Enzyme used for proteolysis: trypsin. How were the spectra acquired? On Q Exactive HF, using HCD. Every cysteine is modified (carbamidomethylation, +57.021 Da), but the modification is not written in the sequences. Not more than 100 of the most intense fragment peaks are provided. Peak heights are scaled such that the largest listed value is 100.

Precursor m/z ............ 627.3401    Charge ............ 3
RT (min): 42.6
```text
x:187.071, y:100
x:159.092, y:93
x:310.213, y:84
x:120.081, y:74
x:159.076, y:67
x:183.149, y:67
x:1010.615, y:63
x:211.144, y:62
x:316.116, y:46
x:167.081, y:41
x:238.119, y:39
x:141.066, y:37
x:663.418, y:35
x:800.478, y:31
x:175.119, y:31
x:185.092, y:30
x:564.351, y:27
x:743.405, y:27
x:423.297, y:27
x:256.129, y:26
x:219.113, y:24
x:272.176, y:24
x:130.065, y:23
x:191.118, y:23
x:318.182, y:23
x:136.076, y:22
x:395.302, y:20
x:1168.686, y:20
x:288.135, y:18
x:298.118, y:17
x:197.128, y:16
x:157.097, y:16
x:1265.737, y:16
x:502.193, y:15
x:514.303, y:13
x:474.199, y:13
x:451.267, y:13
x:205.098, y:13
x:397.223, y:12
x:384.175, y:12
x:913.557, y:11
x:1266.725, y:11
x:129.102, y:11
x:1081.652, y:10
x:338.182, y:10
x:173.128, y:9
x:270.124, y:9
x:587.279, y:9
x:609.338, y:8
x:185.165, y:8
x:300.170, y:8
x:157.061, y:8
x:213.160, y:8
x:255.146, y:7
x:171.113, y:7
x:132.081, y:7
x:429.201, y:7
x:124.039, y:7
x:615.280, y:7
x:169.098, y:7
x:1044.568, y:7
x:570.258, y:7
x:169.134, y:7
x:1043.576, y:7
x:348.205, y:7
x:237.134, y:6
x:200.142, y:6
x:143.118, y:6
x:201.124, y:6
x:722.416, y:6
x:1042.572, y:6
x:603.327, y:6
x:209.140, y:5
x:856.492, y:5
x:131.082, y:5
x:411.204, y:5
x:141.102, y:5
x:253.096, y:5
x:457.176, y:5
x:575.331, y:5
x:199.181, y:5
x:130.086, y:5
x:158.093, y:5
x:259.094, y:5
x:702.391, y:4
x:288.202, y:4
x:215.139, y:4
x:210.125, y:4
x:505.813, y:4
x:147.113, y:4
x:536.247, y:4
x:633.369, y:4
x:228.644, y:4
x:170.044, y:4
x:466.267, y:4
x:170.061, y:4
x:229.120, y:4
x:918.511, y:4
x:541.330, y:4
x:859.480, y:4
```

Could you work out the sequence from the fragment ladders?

The neutral mass calculated from the precursor m/z 627.3401 and charge 3+ is 1878.998 Da.

Reading from the C-terminal end, the y series starts at water plus a proton (19.018):
y1 175.119: +156.101 = R
y2 338.182: +163.063 = Y
y3 451.267: +113.085 = L/I
y4 564.351: +113.084 = L/I
y5 663.418: +99.067 = V
y6 800.478: +137.060 = H
y7 913.557: +113.079 = L/I
y8 1010.615: +97.058 = P
y9 1081.652: +71.037 = A
y10 1168.686: +87.034 = S
y11 1265.737: +97.051 = P
Last y -> MH+ (whole peptide): 614.27 = a gap of unknown composition

b-ion ladder, read starting at the N-terminus, from a single proton (1.007):
b ion 187.071: +186.064 = a gap (could be W, or A + D, or E + G, in either order)
b ion 316.116: +129.045 = E
b ion 502.193: +186.077 = W
b ion 615.280: +113.087 = L/I

These steps get as far as (186.064 Da)EWLPSAPLHVLLYR, leaving the gaps open. Each L may be isoleucine.

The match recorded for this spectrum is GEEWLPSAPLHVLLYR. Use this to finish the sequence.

186.064 Da is GE, whose residues add up to 186.064.
Its calculated mass is 1878.999 Da, and the precursor gives 1878.998.

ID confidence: high, 99%
Peaks accounted for: 136.08 is imm. Y, 158.09 is y1-NH3+, 159.08 is a2+, 159.09 is imm. W, 175.12 is y1+, 187.07 is b2+, 238.12 is internal-PSA-H2O, 256.13 is internal-PSA, 316.12 is b3+, 338.18 is y2+, 348.21 is internal-PLH, 397.22 is internal-WLP, 451.27 is y3+, 466.27 is internal-PSAPL, 474.20 is a4+, 502.19 is b4+, 505.81 is y8++, 541.33 is y9++, 564.35 is y4+, 587.28 is a5+, 603.33 is internal-PSAPLH, 615.28 is b5+, 633.37 is y11++, 663.42 is y5+, 800.48 is y6+, 913.56 is y7+, 1010.62 is y8+, 1081.65 is y9+, 1168.69 is y10+, 1265.74 is y11+